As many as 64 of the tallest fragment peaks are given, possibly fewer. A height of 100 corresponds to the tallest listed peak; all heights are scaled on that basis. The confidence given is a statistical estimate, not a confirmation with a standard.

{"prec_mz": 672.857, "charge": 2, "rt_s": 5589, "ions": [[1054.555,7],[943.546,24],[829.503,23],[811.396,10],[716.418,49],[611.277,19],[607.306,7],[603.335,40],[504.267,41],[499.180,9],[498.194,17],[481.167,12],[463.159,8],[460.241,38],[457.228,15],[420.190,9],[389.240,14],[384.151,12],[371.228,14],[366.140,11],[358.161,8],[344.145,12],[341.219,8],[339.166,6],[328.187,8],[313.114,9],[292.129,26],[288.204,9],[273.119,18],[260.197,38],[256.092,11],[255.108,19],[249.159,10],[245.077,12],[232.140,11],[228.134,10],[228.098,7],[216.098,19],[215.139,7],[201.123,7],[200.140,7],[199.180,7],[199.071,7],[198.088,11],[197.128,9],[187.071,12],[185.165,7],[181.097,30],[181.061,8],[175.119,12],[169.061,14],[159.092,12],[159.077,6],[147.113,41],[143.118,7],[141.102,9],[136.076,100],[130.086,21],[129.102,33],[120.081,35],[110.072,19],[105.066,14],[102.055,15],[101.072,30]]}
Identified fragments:
147.113,y1 +K
260.197,y2 +L
389.240,y3 +E
504.267,y4 +D
603.335,y5 +V
716.418,y6 +L
829.503,y7 +L
943.546,y8 +N
187.071,b2 +EG
129.102,y1-H2O
130.086,y1-NH3
371.228,y3-H2O
169.061,b2-H2O
256.092,b3-H2O
384.151,b4-H2O
498.194,b5-H2O
499.180,b5-NH3
611.277,b6-H2O
102.055,a1
159.077,a2
255.108,internal GSQ-H2O
273.119,internal GSQ
328.187,internal LVD
341.219,internal NLL
344.145,internal VDE
358.161,internal DEL
457.228,internal LVDE
101.072,imm. Q
Suggested sequence: EGSQNLLVDELK [90%]
Modified residues: none
Theoretical neutral mass: 1343.6933 Da
Intensity explained: 52%
Bond coverage: 9 of 11
Measured neutral mass: 1343.699 Da

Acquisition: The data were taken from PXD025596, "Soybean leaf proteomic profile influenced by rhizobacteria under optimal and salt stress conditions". Organism(s): Glycine max. Recorded for this sample: material: leaf; setting: growth chamber, vermiculite; time: 28 days after planting. Digest: trypsin. The mass spectrometer used for acquisition was Q Exactive HF.